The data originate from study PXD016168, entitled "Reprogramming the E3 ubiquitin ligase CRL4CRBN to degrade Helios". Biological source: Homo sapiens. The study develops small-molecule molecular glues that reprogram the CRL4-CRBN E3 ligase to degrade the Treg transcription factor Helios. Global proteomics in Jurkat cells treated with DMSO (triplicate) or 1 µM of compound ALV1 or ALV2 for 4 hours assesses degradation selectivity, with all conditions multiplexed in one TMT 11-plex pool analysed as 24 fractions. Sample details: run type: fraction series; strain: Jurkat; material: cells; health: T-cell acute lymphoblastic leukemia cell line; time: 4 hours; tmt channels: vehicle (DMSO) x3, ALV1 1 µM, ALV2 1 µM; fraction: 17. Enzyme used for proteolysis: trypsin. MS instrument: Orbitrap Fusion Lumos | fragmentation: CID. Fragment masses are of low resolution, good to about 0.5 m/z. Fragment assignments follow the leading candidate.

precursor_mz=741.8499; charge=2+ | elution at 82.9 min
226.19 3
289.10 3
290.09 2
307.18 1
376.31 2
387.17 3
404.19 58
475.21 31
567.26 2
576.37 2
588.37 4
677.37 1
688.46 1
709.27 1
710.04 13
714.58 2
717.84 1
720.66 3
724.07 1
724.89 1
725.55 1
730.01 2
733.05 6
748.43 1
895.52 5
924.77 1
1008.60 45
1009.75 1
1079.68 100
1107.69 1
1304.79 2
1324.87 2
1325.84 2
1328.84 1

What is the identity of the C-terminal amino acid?
Cysteine (C).

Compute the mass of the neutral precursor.
It is 1481.685 Da, since (m/z − 1.00728) × 2 gives that value.

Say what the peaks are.
289.10 y2-H2O
307.18 y2
387.17 y3-NH3
404.19 y3
475.21 y4
576.37 b3
588.37 y5
677.37 b4
733.05 prec-H2O++
748.43 b5
895.52 b6
1008.60 b7
1009.75 b7 13C
1079.68 b8
1304.79 b10

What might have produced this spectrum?
(+229.16)-C(+57.02)GETAFIAPQC(+57.02)
How sure: 99%

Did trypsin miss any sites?
There are none.

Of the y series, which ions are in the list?
y2, y3, y4 and y5.

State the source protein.
Bifunctional phosphoribosylaminoimidazole carboxylase/phosphoribosylaminoimidazole succinocarboxamide synthetase (PAICS, P22234), residues 81 to 91.